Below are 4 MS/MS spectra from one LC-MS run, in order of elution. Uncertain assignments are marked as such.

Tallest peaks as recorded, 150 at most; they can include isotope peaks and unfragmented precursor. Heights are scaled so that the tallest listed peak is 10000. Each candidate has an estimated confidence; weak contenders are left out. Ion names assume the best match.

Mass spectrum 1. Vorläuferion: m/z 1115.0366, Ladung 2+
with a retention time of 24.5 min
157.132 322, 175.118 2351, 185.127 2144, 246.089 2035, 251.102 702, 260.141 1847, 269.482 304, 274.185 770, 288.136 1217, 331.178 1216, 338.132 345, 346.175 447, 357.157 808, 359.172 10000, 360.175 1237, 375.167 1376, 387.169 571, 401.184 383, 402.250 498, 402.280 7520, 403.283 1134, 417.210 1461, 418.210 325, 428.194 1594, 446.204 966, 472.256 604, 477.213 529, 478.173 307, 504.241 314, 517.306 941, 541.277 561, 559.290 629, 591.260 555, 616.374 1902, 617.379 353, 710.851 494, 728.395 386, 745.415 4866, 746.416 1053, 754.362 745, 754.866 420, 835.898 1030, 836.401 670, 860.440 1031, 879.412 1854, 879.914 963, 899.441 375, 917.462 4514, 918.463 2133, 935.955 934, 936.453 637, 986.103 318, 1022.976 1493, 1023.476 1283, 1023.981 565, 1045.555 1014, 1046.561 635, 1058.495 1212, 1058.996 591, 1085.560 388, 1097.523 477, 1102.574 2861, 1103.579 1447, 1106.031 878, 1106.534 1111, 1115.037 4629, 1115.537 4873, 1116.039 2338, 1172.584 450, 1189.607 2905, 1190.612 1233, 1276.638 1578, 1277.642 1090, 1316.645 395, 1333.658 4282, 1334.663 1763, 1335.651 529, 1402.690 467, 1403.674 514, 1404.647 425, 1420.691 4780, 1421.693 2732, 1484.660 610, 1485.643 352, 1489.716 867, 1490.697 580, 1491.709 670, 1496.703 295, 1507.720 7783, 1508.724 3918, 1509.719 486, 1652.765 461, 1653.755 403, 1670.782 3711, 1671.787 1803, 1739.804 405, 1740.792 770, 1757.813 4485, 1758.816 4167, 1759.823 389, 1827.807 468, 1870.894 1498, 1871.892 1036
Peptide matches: no peptide assigned

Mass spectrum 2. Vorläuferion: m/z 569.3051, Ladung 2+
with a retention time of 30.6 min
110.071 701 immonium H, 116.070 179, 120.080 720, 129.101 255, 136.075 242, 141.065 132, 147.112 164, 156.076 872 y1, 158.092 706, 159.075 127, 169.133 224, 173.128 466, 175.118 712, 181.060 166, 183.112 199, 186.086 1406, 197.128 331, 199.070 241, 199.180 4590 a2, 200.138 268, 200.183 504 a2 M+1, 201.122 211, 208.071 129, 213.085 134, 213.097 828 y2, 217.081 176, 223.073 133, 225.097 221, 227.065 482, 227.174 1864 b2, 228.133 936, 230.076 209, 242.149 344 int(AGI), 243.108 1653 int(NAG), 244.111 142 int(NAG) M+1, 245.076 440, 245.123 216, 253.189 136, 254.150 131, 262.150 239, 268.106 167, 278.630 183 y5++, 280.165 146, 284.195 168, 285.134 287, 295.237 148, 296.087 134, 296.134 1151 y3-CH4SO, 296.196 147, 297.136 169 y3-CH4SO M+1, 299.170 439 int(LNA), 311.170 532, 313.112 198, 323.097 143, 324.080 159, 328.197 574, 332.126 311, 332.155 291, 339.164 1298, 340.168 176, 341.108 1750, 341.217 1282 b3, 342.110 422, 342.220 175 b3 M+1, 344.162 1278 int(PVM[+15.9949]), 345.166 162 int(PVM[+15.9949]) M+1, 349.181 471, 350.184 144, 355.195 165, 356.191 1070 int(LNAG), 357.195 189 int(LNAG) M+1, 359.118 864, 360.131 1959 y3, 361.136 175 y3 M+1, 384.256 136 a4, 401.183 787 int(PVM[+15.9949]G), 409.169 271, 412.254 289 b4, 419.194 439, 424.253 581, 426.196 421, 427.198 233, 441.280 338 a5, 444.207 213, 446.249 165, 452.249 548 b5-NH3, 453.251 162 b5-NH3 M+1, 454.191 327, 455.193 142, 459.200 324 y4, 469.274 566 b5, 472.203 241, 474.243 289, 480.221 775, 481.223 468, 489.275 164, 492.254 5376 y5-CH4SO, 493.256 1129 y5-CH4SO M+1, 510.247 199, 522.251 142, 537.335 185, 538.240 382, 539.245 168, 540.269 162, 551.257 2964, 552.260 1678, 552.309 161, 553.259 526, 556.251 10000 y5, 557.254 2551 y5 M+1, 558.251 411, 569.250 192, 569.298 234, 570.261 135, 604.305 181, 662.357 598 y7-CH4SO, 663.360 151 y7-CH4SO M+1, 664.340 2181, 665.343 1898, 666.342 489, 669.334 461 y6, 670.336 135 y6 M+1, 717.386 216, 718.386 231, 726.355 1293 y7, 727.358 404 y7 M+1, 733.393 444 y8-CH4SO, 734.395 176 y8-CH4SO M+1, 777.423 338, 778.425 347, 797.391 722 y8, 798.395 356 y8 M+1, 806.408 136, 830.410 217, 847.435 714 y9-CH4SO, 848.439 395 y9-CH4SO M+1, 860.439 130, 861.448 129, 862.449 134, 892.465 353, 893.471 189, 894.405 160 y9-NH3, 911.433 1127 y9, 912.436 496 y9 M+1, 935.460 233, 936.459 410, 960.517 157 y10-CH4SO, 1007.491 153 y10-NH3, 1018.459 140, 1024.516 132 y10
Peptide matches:
1) ILNAGIPVM[+15.9949]GH	almost certain, 99%
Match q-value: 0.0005 | Termini: one end was not made by the enzyme

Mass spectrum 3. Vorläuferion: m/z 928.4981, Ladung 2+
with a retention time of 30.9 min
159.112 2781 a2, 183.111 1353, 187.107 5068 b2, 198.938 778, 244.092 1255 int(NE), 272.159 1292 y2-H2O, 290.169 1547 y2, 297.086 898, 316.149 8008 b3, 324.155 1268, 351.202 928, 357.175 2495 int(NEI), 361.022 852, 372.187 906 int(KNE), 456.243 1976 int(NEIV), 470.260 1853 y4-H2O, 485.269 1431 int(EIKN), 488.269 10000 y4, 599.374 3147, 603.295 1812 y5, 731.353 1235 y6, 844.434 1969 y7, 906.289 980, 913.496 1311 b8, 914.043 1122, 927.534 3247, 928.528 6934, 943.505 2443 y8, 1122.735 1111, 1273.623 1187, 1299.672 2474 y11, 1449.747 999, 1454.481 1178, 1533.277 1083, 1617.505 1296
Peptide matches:
1) SVEIKNEIVIQDPTE[+14.0157]K	highly likely, 90%
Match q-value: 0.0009

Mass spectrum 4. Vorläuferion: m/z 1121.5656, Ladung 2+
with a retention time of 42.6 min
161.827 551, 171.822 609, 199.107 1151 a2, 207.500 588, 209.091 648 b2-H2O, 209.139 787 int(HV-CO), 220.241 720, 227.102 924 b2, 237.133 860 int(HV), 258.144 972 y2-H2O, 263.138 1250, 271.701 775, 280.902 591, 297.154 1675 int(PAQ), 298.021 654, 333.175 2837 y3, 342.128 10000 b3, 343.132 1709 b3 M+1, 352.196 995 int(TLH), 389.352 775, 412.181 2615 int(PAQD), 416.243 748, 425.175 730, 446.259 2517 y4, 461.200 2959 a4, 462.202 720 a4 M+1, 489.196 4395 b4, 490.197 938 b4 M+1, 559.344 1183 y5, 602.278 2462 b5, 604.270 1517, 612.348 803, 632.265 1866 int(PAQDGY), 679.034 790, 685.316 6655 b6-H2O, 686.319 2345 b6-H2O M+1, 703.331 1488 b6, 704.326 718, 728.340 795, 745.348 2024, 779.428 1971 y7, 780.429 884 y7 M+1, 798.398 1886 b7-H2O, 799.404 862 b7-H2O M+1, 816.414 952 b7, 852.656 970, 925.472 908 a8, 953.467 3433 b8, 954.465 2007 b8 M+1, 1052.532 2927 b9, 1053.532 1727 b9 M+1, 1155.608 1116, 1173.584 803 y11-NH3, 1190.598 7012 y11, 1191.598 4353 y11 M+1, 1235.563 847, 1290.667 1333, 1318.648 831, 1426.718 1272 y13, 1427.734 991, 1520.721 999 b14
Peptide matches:
1) [+26.0157]-EADFITLHVPAQDGYIIGEK	highly likely, 90%
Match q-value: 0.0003

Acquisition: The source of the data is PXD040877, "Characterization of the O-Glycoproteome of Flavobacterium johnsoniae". Organism: Flavobacterium johnsoniae UW101. The study characterises the O-glycoproteome of the gliding Bacteroidota bacterium Flavobacterium johnsoniae, identifying glycosylation sites and the major glycan structure. Cells were fractionated into membrane (cell envelope), soluble and culture fluid fractions. Each fraction was separated by SDS-PAGE into 12 bands and analysed. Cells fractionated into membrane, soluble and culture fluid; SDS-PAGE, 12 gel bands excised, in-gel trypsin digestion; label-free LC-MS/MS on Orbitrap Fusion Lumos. The sample: strain: UW101; material: soluble fraction; extract: SDS-PAGE gel bands, trypsin digest. Proteins were cut into peptides with trypsin. Instrument: Orbitrap Fusion Lumos.